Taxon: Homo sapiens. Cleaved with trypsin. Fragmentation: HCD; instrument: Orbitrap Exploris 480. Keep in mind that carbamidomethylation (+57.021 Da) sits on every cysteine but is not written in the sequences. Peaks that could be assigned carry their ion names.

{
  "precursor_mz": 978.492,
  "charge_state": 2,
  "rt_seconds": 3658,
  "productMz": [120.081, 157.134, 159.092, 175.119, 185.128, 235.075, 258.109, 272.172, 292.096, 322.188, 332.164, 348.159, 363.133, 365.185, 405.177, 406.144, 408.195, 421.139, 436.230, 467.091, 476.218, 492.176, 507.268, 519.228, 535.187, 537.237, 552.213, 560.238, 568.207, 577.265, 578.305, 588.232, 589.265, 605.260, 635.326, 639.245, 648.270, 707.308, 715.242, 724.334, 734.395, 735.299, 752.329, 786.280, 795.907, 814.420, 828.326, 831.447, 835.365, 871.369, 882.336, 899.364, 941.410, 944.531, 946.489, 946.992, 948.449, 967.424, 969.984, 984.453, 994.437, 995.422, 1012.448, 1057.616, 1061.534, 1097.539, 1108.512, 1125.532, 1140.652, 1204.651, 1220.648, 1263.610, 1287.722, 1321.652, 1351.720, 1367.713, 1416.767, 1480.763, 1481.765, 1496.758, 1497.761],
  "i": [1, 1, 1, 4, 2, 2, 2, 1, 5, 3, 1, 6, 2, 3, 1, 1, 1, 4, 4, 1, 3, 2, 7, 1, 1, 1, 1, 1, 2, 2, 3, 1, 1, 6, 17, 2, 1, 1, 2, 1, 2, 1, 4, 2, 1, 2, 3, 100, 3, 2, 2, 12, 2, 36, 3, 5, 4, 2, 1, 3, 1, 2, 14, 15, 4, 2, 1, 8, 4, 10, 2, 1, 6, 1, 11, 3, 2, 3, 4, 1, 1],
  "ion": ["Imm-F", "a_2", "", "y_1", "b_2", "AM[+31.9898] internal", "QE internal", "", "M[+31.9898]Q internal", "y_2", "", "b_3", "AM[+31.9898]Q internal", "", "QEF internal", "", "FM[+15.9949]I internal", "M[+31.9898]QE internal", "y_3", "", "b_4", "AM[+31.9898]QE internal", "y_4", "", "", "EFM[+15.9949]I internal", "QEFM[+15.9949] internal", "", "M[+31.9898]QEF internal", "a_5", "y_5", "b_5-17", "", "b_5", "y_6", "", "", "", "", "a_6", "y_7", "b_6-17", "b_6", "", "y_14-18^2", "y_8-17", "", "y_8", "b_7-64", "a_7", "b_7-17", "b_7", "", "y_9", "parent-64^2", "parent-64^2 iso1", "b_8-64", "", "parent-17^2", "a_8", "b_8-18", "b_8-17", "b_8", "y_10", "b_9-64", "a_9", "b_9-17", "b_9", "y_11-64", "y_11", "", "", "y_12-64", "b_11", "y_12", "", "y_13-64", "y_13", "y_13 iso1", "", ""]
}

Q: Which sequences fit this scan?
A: LAM[+31.9898]QEFM[+15.9949]ILPVGAANFR
Confidence: fairly confident, 90%

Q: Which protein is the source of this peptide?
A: Alpha-enolase (ENO1, P06733), residues 163 to 179.

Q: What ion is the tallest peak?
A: The ion y_8 gives the peak at m/z 831.447; it corresponds to the last 8 residues (PVGAANFR), charge 1+.

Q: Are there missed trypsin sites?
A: Missed sites: 0.

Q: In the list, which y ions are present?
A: y1, y2, y3, y4, y5, y6, y7, y8, y9, y10, y11, y12 and y13.